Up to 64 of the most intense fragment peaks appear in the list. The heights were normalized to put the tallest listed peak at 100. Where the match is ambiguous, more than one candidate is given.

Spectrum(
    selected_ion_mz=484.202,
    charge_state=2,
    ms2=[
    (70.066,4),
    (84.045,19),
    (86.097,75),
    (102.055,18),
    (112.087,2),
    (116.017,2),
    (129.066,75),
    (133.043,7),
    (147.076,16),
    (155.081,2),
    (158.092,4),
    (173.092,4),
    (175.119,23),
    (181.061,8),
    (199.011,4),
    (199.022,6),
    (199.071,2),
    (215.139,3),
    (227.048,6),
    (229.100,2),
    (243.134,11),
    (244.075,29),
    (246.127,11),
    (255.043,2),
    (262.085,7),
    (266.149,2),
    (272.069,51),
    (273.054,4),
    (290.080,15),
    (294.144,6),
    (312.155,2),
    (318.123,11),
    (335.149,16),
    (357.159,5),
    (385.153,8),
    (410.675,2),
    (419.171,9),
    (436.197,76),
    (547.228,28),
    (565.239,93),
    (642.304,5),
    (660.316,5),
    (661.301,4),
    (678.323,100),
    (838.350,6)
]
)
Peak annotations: {"y1 +R": 175.119, "y2 +C[Carbamidomethyl]": 335.149, "y3 +T": 436.197, "y4 +Q[Deamidated]": 565.239, "y5 +L": 678.323, "y6 +C[Carbamidomethyl]": 838.350, "b2 +EC[Carbamidomethyl]": 290.080, "y1-17": 158.092, "y2-17": 318.123, "y3-17": 419.171, "y4-18": 547.228, "y5-18": 660.316, "y5-17": 661.301, "y6-18^2": 410.675, "b2-18": 272.069, "b3-18": 385.153, "a1": 102.055, "a2": 262.085, "int(LQ[Deamidated]-28)": 215.139, "int(LQ[Deamidated])": 243.134, "Imm-E-18": 84.045, "Imm-L/I": 86.097, "Imm-R-17": 112.087, "Imm-C(cam)": 133.043}
Candidate: EC[Carbamidomethyl]LQ[Deamidated]TC[Carbamidomethyl]R
Match confidence: high, 99%
Modified residues: carbamidomethylation on C2, deamidation on Q4 and carbamidomethylation on C6
Formula: C36H62N12O15S2
Cleavages seen: 6 of 6
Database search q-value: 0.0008
Source protein: Protein AMBP (Ambp, Q64240)
Protein positions: 275-281
Protein's organism: Rattus norvegicus
Neutral mass: 966.389 Da
Order taken from the database: none

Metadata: The sample was obtained from Rattus norvegicus. Experimental condition: method: nanoLC-MS/MS, data-dependent acquisition, label-free. The proteins underwent trypsin digestion.